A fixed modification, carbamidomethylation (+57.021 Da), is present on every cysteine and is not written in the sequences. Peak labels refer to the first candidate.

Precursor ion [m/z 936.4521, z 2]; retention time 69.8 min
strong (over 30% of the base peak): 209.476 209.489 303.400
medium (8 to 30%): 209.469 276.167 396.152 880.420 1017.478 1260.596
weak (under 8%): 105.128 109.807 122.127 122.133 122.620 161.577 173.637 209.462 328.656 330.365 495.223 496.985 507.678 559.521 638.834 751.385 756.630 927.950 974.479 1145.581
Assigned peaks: 276.17 is y2, 751.39 is y6, 880.42 is y7, 1017.48 is y8, 1145.58 is y9, 1260.60 is y10, 396.15 is b5-H2O, 495.22 is b6-H2O, 974.48 is b10-H2O, 927.95 is prec-NH3^2
Best hit: [Gln->pyro-Glu]-QASGSVVDKHEFQAETR
Confidence: very likely
Competing matches: none
Modified residues: cyclisation to pyroglutamate on the N-terminus
Formula: C79H122N24O29
Precursor error: +4.6 ppm
Matched intensity: 24%
Bonds covered: 6 of 16
From protein: Heat shock protein 75 kDa, mitochondrial (Trap1, A1Z6L9)
Location: 57-73
Taxon: Drosophila melanogaster
Measured neutral mass: 1870.890 Da
Order taken from the database: Q1-V7, F12-E15, T16-R17

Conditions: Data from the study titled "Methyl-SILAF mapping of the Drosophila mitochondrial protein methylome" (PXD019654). The sample was sourced from Drosophila melanogaster. The peptides come from proteins digested with trypsin. Fragmented using HCD.